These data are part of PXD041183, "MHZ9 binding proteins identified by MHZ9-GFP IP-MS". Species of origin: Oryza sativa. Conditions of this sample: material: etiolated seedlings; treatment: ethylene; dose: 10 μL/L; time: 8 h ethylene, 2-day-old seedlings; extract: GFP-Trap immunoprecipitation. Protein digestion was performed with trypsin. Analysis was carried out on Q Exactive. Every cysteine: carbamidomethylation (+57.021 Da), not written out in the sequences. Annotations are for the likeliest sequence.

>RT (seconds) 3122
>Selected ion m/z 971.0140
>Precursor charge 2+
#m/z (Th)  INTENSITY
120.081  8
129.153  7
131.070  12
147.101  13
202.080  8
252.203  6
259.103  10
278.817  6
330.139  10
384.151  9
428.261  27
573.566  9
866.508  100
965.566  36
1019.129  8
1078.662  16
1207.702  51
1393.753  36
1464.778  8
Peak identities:
- y4, 428.261
- y8, 866.508
- y9 +V, 965.566
- y10 +I, 1078.662
- y11 +E, 1207.702
- b2 +NS, 202.080
- b3 +G, 259.103
- b4 +A, 330.139
- immonium F, 120.081
Call: NSGAFAWEIVPIEVPVGR
P(correct): 90%
Elemental formula: C90H137N23O25
Calculated monoisotopic mass: 1940.0156 Da
Precursor mass error: -1.1 ppm
Measured neutral mass: 1940.013 Da